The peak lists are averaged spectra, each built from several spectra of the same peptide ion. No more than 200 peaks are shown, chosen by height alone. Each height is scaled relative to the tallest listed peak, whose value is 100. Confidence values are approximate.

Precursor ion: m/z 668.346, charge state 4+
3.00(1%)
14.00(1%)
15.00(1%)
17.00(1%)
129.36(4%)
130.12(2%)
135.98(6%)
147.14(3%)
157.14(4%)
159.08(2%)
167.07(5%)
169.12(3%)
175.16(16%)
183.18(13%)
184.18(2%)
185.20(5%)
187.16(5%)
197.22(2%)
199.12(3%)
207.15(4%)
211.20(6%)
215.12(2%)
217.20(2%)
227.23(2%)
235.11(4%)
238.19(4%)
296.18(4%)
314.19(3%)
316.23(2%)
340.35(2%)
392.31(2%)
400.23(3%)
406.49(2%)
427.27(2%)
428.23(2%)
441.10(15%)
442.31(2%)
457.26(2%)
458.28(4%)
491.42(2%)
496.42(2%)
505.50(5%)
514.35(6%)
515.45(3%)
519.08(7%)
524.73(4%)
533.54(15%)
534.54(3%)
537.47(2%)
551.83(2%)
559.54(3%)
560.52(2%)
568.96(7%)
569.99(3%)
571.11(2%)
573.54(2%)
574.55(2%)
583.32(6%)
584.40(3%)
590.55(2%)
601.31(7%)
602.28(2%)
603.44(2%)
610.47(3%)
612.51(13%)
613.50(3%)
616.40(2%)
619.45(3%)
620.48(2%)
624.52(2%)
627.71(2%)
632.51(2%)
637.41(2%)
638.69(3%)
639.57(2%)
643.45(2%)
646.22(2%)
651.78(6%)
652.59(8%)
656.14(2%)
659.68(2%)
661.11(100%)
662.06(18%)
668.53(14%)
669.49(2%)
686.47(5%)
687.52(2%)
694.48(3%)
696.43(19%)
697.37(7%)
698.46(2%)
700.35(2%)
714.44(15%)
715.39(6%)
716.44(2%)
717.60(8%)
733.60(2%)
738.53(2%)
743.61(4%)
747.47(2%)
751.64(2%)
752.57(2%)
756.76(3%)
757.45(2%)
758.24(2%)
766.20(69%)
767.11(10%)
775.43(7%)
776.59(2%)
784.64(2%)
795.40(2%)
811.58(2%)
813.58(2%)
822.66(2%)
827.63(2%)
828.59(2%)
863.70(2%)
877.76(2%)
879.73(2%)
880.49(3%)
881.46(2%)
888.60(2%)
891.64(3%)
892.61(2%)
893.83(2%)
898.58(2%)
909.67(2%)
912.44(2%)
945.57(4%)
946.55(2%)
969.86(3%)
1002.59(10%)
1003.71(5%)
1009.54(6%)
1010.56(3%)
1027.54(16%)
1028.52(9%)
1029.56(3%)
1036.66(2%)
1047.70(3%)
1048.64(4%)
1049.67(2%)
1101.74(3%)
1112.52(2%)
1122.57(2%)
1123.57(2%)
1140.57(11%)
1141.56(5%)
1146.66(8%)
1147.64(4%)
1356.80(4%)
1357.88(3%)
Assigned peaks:
y1+ +R 175.16
y4+ +PAD 458.28
y10++ 533.54
y12++ +SA 612.51
y13++ +P 661.11
y14++ +L 717.60
y15++ +P 766.20
y16++ +L 822.66
b3+ +DFH 400.23
b6+ +GGS 601.31
b7+ +I 714.44
b8+ +P 811.58
b9+ +S 898.58
b10+ +E 1027.54
b11+ +L 1140.57
y1-H2O+ 157.14
y10-NH3+ 1048.64
b6-H2O+ 583.32
b7-H2O+ 696.43
b10-H2O+ 1009.54
b11-H2O+ 1122.57
b6-H2O+ 13C 584.40
b6+ 13C 602.28
b7-H2O+ 13C 697.37
b10-H2O+ 13C 1010.56
b10+ 13C 1028.52
y10-NH3+ 13C 1049.67
b11-H2O+ 13C 1123.57
b11+ 13C 1141.56
Candidate: DFHGGSIPSELPLPSAPGVTPRPADR
Conf.: 99%
Modified residues: none
Monoisotopic mass: 2669.3562 Da
Share of listed intensity explained: 47%
Bond coverage: 13 of 25
Stretches of unproven order: D1-H3, G4-S6, S15-A16, P17-R22, P23-D25

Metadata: Sample origin: Zea mays. Fragmentation was carried out by HCD. The fragment scans are low resolution (about ±0.5 m/z).